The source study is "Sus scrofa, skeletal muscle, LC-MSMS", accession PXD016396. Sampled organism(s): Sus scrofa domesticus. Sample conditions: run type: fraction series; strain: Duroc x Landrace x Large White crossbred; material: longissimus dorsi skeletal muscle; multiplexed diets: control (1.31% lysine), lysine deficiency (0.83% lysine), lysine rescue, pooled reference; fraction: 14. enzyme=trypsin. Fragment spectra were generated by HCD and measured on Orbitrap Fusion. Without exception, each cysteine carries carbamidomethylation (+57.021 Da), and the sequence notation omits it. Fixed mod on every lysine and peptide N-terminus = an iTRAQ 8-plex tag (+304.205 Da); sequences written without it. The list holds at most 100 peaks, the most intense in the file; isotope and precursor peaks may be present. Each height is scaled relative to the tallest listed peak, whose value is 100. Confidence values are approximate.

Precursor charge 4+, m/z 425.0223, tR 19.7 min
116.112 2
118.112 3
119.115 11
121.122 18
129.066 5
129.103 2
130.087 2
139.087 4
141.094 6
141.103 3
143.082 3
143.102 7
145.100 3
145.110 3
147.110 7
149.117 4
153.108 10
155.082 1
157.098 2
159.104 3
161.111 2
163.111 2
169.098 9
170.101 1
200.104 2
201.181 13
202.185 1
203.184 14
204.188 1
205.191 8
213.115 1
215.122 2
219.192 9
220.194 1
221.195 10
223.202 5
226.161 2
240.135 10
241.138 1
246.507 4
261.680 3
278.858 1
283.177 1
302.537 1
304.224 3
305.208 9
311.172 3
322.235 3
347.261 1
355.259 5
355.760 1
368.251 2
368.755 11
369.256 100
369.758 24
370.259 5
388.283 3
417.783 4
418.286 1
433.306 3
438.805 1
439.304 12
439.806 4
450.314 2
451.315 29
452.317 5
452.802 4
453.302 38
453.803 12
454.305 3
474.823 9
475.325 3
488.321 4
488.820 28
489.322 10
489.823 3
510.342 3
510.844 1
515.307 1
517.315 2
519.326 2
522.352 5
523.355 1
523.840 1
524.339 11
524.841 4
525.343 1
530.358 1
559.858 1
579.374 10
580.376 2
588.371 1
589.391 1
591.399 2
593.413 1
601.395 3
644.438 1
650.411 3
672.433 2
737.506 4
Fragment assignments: 451.315 [y1], 226.161 [y1 2+], 522.352 [y2], 261.680 [y2 2+], 579.374 [y3], 650.411 [y4], 737.506 [b1], 369.256 [b1 2+], 417.783 [b2 2+], 453.302 [b3 2+], 488.820 [b4 2+], 524.339 [b5 2+], 559.858 [b6 2+], 588.371 [b7 2+], 433.306 [y1-H2O], 129.066 [AG internal], 143.082 [AA internal], 169.098 [PA internal], 200.104 [AAG internal], 240.135 [PAA internal], 305.208 [whole tag], 116.112 [reporter ion], 118.112 [reporter ion], 119.115 [reporter ion], 121.122 [reporter ion], 170.101 [PA internal isotope], 241.138 [PAA internal isotope], 369.758 [b1 2+ isotope], 370.259 [b1 2+ 2nd isotope], 418.286 [b2 2+ isotope], 452.317 [y1 isotope], 453.803 [b3 2+ isotope], 454.305 [b3 2+ 2nd isotope], 489.322 [b4 2+ isotope], 489.823 [b4 2+ 2nd isotope], 523.355 [y2 isotope], 524.841 [b5 2+ isotope], 525.343 [b5 2+ 2nd isotope], 580.376 [y3 isotope]
Top candidate: KPAAAAGAK, probability 99%
PTMs: only the fixed ones | Formula: C55[13C]21H133N20[15N]3O19 | Precursor mass error: -9.6 ppm | Matched intensity: 63% | Bond coverage: 8 of 8 | Observed mass: 1696.060 Da